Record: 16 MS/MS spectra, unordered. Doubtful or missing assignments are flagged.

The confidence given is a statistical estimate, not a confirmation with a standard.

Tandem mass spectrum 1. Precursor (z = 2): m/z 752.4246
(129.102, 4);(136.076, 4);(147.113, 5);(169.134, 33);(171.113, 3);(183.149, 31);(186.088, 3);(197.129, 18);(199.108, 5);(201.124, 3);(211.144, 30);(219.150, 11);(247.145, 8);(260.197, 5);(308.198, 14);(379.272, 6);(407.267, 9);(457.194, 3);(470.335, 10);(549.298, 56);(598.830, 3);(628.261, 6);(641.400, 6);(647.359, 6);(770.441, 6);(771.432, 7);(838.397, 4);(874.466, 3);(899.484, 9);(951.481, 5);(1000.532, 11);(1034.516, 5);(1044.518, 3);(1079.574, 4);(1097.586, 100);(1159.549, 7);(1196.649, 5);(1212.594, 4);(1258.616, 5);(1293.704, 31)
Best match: PLPVPTEEGNPLLK, firm
Modified residues: none
Chemical formula: C69H114N16O21
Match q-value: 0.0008
Organism: Homo sapiens
What each peak is: 147.113 is y1; 260.197 is y2; 470.335 is y4; 641.400 is y6; 770.441 is y7; 899.484 is y8; 1000.532 is y9; 1097.586 is y10; 549.298 is y10^2+; 1196.649 is y11; 598.830 is y11^2+; 1293.704 is y12; 647.359 is y12^2+; 211.144 is b2; 308.198 is b3; 407.267 is b4; 1034.516 is b10; 129.102 is y1-H2O; 1079.574 is y10-H2O; 183.149 is a2; 379.272 is a4; 169.134 is internal PV-CO; 171.113 is internal PT-CO; 197.129 is internal PV; 199.108 is internal PT; 457.194 is internal PTEE; 628.261 is internal PTEEGN

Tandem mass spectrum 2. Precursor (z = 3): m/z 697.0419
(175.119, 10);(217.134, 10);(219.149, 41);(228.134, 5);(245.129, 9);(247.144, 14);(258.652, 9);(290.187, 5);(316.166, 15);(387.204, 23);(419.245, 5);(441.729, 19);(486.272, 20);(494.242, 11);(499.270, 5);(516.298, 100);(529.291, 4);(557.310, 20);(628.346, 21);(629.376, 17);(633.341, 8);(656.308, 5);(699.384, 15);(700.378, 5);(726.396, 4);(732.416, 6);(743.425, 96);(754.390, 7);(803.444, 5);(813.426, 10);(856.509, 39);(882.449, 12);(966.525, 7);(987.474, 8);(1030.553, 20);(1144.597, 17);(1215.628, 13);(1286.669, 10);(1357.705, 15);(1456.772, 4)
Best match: FVPFAAVAAANC(pam)INIPLMR, good
Modified residues: propionamide on C12
Chemical formula: C96H153N25O23S2
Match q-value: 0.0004
What each peak is: 175.119 is y1; 419.245 is y3; 516.298 is y4; 258.652 is y4^2+; 629.376 is y5; 743.425 is y6; 856.509 is y7; 1030.553 is y8; 1144.597 is y9; 1215.628 is y10; 1286.669 is y11; 1357.705 is y12; 1456.772 is y13; 247.144 is b2; 633.341 is b6; 732.416 is b7; 803.444 is b8; 499.270 is y4-NH3; 726.396 is y6-NH3; 219.149 is a2; 217.134 is internal PF-CO; 228.134 is internal IN; 245.129 is internal PF; 316.166 is internal PFA; 387.204 is internal PFAA; 486.272 is internal PFAAV; 557.310 is internal PFAAVA

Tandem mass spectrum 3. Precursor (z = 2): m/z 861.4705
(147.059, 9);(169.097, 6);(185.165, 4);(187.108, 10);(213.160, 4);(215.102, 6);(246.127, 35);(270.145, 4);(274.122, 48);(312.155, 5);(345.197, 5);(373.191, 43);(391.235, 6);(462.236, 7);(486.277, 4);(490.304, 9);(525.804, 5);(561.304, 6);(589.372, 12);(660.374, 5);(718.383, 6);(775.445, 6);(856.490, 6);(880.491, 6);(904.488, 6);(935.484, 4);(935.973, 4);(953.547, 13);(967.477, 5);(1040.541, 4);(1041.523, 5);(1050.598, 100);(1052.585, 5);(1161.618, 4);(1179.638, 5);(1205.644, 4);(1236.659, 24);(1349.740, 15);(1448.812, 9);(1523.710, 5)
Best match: C(pam)VVLGEPPPVVVWEK, fair
What each peak is: 462.236 is y3; 561.304 is y4; 660.374 is y5; 856.490 is y7; 953.547 is y8; 1050.598 is y9; 525.804 is y9^2+; 1179.638 is y10; 1236.659 is y11; 1349.740 is y12; 1448.812 is y13; 274.122 is b2; 373.191 is b3; 486.277 is b4; 147.059 is a1; 246.127 is a2; 345.197 is a3; 185.165 is internal VL-CO; 213.160 is internal VL; 391.235 is internal PPPV; 490.304 is internal PPPVV; 589.372 is internal PPPVVV

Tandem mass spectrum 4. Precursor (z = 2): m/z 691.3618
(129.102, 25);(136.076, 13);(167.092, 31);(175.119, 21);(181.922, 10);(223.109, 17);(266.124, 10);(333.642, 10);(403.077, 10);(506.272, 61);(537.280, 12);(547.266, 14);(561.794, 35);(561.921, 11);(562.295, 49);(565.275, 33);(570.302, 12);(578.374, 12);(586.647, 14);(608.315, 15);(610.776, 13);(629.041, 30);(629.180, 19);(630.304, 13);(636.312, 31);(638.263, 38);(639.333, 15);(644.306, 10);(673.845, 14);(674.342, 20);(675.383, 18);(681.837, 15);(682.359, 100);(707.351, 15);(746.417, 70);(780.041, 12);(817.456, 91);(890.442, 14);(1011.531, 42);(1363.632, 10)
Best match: ELQH(cam)AALGGTATR, fair
What each peak is: 175.119 is y1; 562.295 is y6; 675.383 is y7; 746.417 is y8; 817.456 is y9; 1011.531 is y10; 506.272 is y10^2+; 570.302 is y11^2+; 565.275 is b4; 636.312 is b5; 707.351 is b6; 561.794 is y11-NH3^2+; 547.266 is b4-H2O; 537.280 is a4; 608.315 is a5; 682.359 is precursor-H2O^2+; 266.124 is internal H(cam)A

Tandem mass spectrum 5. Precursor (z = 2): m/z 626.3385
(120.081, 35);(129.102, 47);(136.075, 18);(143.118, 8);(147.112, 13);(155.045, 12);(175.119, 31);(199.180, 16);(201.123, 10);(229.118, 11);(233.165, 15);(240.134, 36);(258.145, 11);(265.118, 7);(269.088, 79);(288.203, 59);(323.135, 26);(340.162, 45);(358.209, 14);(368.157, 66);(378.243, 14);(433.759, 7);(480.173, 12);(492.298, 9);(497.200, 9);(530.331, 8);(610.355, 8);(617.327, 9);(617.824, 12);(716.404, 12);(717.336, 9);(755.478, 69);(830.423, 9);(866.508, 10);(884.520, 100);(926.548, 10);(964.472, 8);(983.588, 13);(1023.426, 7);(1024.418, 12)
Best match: GN(-nh3)NVEKPLELR, tentative; GNN(-nh3)VEKPLELR, speculative
The site of the modification is ambiguous.
What each peak is (best match): 175.119 is y1; 288.203 is y2; 530.331 is y4; 755.478 is y6; 378.243 is y6^2+; 884.520 is y7; 983.588 is y8; 492.298 is y8^2+; 155.045 is b2; 269.088 is b3; 368.157 is b4; 497.200 is b5; 964.472 is b9; 610.355 is y5-NH3; 866.508 is y7-H2O; 433.759 is y7-H2O^2+; 480.173 is b5-NH3; 340.162 is a4; 617.327 is precursor-H2O^2+; 617.824 is precursor-NH3^2+; 201.123 is internal VE-CO; 229.118 is internal VE; 240.134 is internal EK-H2O; 258.145 is internal EK

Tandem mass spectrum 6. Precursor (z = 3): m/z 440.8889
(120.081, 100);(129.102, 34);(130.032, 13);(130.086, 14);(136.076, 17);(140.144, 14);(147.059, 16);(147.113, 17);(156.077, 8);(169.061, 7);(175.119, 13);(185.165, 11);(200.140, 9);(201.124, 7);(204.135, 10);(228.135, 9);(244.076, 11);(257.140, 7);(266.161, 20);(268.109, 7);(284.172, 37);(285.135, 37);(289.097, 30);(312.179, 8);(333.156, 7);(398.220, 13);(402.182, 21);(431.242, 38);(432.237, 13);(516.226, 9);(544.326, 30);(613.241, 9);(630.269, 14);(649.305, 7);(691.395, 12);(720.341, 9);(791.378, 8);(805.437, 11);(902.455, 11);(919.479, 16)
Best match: C(pam)NINNFIFHK, fair
What each peak is: 147.113 is y1; 284.172 is y2; 431.242 is y3; 544.326 is y4; 691.395 is y5; 805.437 is y6; 919.479 is y7; 289.097 is b2; 402.182 is b3; 516.226 is b4; 630.269 is b5; 129.102 is y1-H2O; 130.086 is y1-NH3; 266.161 is y2-H2O; 902.455 is y7-NH3; 613.241 is b5-NH3; 147.059 is a1; 200.140 is internal NI-CO; 228.135 is internal NI; 257.140 is internal FH-CO; 285.135 is internal FH; 398.220 is internal IFH; 120.081 is immonium F

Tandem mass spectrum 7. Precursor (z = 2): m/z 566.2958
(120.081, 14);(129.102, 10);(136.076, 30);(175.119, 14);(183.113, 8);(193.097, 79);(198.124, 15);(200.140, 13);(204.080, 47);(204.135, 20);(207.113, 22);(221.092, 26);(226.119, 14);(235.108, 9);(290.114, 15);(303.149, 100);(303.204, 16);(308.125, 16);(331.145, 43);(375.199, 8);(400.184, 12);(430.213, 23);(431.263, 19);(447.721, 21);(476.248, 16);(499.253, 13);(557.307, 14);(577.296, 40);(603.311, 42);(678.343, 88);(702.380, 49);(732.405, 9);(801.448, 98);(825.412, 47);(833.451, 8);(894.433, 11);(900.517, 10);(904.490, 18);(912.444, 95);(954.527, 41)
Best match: (cam)-C(cam)LVVGDGAVGK, speculative; (cam)-C(cam)VLVGDGAVGK, speculative
The order of two neighbouring residues is in doubt.
What each peak is (best match): 204.135 is y2; 303.204 is y3; 431.263 is y5; 603.311 is y7; 702.380 is y8; 801.448 is y9; 331.145 is b2; 430.213 is b3; 129.102 is y1-H2O; 303.149 is a2

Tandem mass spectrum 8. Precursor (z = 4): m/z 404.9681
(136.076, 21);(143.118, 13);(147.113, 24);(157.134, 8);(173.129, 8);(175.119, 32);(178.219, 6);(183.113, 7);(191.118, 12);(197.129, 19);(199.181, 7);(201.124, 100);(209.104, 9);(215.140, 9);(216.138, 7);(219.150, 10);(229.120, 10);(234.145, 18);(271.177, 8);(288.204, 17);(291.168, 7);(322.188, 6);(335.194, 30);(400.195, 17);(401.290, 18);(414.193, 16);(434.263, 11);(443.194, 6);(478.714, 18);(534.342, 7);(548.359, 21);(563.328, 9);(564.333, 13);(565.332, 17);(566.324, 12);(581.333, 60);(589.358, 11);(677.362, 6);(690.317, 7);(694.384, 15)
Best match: AHGHC(pam)LHEIFLLR, fair
What each peak is: 175.119 is y1; 288.204 is y2; 401.290 is y3; 548.359 is y4; 209.104 is b2; 690.317 is b6; 414.193 is b7^2+; 478.714 is b8^2+; 271.177 is y2-NH3

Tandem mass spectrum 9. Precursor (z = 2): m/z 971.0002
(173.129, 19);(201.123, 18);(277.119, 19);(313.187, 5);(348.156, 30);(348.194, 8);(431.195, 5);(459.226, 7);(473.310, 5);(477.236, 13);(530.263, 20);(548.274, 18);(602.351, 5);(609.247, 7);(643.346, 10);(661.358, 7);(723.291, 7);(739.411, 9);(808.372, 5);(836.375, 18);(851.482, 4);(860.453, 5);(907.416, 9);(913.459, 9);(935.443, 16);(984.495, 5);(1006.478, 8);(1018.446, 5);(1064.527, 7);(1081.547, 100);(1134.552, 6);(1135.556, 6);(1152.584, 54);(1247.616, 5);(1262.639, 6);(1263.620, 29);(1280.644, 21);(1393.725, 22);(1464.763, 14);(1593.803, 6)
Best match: TVFEALQAPAC(pam)HENLVK, good
Modified residues: propionamide on C11
Chemical formula: C86H137N23O26S
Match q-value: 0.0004
Organism: Homo sapiens
What each peak is: 473.310 is y4; 602.351 is y5; 739.411 is y6; 913.459 is y7; 984.495 is y8; 1081.547 is y9; 1152.584 is y10; 1280.644 is y11; 1393.725 is y12; 1464.763 is y13; 1593.803 is y14; 201.123 is b2; 348.194 is b3; 477.236 is b4; 548.274 is b5; 661.358 is b6; 860.453 is b8; 1064.527 is y9-NH3; 1135.556 is y10-NH3; 1262.639 is y11-H2O; 1263.620 is y11-NH3; 459.226 is b4-H2O; 530.263 is b5-H2O; 643.346 is b6-H2O; 173.129 is a2; 277.119 is internal FE; 313.187 is internal ALQ; 348.156 is internal FEA; 609.247 is internal PAC(pam)HE; 723.291 is internal PAC(pam)HEN

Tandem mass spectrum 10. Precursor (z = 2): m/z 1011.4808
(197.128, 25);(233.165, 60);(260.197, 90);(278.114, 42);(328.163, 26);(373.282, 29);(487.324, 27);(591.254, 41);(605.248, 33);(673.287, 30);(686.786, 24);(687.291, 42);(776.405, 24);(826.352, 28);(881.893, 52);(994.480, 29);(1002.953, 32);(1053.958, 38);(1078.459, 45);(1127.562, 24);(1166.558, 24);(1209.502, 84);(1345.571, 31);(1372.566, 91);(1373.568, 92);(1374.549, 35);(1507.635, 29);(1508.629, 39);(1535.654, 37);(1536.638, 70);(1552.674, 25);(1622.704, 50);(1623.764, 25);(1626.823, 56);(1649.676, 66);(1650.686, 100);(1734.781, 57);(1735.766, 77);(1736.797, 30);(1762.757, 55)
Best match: LFEC(cam)D(me)RDQMYYNLLK, speculative; LFEC(cam)DRD(me)QMYYNLLK, speculative; LFE(me)C(cam)DRDQMYYNLLK, speculative; LFEC(cam)DR(me)DQMYYNLLK, speculative
The site of the modification is ambiguous.
What each peak is (best match): 260.197 is y2; 373.282 is y3; 487.324 is y4; 1078.459 is b8; 1209.502 is b9; 605.248 is b9^2+; 1372.566 is b10; 686.786 is b10^2+; 1649.676 is b12; 1762.757 is b13; 233.165 is a2; 1002.953 is precursor-NH3^2+; 278.114 is internal YN; 1373.568 is b10 M+1; 1650.686 is b12 M+1

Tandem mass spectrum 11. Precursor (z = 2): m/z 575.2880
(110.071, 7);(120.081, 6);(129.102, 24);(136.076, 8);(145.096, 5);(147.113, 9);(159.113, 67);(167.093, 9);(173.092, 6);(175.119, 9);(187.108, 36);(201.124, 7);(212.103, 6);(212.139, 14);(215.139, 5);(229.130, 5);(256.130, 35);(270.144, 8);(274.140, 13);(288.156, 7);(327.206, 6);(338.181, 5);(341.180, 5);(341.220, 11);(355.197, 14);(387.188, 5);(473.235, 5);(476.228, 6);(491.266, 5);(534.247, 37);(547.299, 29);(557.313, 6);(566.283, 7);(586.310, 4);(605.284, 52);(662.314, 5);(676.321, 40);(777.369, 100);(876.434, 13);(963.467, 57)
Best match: SVSVTAAGQC(pam)R, fair
What each peak is: 175.119 is y1; 534.247 is y4; 605.284 is y5; 676.321 is y6; 777.369 is y7; 876.434 is y8; 963.467 is y9; 187.108 is b2; 274.140 is b3; 473.235 is y9-H2O^2+; 256.130 is b3-H2O; 355.197 is b4-H2O; 159.113 is a2; 566.283 is precursor-H2O^2+; 145.096 is internal TA-CO; 173.092 is internal TA; 201.124 is internal VT; 270.144 is internal SVT-H2O; 288.156 is internal SVT

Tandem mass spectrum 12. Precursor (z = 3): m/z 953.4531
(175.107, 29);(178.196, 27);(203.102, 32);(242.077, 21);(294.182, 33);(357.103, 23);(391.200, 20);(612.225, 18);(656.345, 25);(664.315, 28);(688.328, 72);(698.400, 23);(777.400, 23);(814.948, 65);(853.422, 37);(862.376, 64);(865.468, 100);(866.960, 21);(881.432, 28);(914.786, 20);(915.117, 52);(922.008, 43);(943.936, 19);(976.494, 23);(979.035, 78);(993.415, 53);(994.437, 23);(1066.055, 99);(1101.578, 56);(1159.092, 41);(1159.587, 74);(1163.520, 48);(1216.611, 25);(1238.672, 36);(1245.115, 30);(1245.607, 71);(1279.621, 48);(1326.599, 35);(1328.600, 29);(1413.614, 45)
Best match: YNLC(cam)IIPIGGGTSVSYGLMC(pam)PADETR, tentative
What each peak is: 688.328 is y6; 862.376 is y7; 993.415 is y8; 1163.520 is y10; 1413.614 is y12; 391.200 is b3; 664.315 is b5; 777.400 is b6; 1101.578 is b10

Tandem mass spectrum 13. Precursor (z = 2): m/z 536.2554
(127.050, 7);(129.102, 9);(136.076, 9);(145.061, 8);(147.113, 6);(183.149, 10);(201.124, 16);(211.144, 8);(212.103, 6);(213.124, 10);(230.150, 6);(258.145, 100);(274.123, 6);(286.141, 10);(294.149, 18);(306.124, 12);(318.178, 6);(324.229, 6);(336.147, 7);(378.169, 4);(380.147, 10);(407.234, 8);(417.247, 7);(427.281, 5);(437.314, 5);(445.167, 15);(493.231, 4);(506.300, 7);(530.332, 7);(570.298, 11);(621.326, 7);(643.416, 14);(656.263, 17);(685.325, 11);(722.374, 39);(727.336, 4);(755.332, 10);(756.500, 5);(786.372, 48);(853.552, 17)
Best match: (carb)-ELTDYLM(ox)K, good
Modified residues: carbamylation on the N-terminus and oxidation on M7
Chemical formula: C46H74N10O17S
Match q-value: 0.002
What each peak is: 147.113 is y1; 294.149 is y2; 407.234 is y3; 570.298 is y4; 685.325 is y5; 786.372 is y6; 286.141 is b2; 129.102 is y1-H2O; 230.150 is y2-CH4SO; 506.300 is y4-CH4SO; 621.326 is y5-CH4SO; 722.374 is y6-CH4SO; 145.061 is a1; 258.145 is a2; 380.147 is internal TDY; 493.231 is internal LTDY; 136.076 is immonium Y

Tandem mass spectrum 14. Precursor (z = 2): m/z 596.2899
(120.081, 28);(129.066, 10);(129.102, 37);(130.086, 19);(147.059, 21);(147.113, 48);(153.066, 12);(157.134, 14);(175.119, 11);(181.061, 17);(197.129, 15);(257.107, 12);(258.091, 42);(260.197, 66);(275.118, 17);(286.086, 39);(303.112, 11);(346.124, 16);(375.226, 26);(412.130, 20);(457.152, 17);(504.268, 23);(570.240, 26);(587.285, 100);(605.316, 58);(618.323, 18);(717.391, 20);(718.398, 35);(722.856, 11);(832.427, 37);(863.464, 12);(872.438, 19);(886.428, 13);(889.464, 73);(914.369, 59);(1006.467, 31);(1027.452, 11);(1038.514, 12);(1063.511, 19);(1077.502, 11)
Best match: QC(pam)GNLTEDLK, good
Modified residues: propionamide on C2
Chemical formula: C48H82N14O19S
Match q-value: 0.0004
Organism: Homo sapiens
What each peak is: 147.113 is y1; 260.197 is y2; 375.226 is y3; 504.268 is y4; 605.316 is y5; 718.398 is y6; 889.464 is y8; 1063.511 is y9; 303.112 is b2; 129.102 is y1-H2O; 130.086 is y1-NH3; 872.438 is y8-NH3; 286.086 is b2-NH3; 457.152 is b4-NH3; 570.240 is b5-NH3; 914.369 is b8-H2O; 1027.452 is b9-H2O; 275.118 is a2; 587.285 is precursor-H2O^2+; 346.124 is internal TED

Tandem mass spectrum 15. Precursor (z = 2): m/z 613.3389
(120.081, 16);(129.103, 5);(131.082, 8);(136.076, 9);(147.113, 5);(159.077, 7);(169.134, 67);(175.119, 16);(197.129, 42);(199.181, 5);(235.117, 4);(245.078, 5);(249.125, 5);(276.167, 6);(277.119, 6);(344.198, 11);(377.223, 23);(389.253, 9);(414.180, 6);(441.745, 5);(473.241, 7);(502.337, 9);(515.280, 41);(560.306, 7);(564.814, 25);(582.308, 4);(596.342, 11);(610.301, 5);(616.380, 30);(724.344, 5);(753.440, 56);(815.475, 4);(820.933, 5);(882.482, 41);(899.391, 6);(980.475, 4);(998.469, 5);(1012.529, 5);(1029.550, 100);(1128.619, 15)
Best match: ITHC(pam)PTLLTR, speculative
What each peak is: 175.119 is y1; 276.167 is y2; 389.253 is y3; 502.337 is y4; 724.344 is b6; 197.129 is b2-H2O

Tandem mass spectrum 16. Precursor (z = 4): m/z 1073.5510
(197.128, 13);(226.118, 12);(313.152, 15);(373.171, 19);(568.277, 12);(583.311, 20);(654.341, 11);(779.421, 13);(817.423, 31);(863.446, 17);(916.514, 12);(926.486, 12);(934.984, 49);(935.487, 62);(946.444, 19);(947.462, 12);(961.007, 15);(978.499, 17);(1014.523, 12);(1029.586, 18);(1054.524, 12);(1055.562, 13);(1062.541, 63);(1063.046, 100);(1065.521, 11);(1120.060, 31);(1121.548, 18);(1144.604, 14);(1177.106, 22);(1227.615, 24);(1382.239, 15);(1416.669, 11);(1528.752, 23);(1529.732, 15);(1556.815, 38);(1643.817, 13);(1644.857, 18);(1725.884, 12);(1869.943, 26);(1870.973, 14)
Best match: IGSDPLAYEPKEDLPVITIDPASPQSPESVDLVNEELKGK via the M+1 peak, speculative; IGSDPLAYEPKEDLPVITIDPASPQ(deam)SPESVDLVNEELKGK, speculative
A deamidated peptide is hard to tell from a heavier isotope of the unmodified one.
What each peak is (best match): 916.514 is y8; 1029.586 is y9; 1144.604 is y10; 1556.815 is y14; 1643.817 is y15; 934.984 is y17^2+; 978.499 is y18^2+; 1062.541 is y20^2+; 1120.060 is y21^2+; 373.171 is b4; 583.311 is b6; 654.341 is b7; 817.423 is b8; 946.444 is b9; 1528.752 is b14; 926.486 is y17-NH3^2+; 961.007 is b18-H2O^2+; 197.128 is internal PV; 226.118 is internal PQ; 313.152 is internal SPQ; 935.487 is y17^2+ M+1; 1063.046 is y20^2+ M+1

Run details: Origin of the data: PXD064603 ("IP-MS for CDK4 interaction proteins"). Organism of origin: Homo sapiens. Flag immunoprecipitation-mass spectrometry was used to find proteins that interact with CDK4, seeking deubiquitinases that control CDK4 stability. HEK-293T cells were transfected with Flag-tagged CDK4 or an empty Flag vector and the anti-Flag pull-downs were compared. Conditions of this sample: strain: HEK-293T; material: cells; genotype: Flag empty vector; treatment: anti-Flag immunoprecipitation; time: 48 h after transfection; extract: Flag M2-agarose pull-down, SDS-PAGE. The peptides come from proteins digested with trypsin. The peptide ions were fragmented by HCD; the mass spectrometer was Orbitrap Fusion Lumos.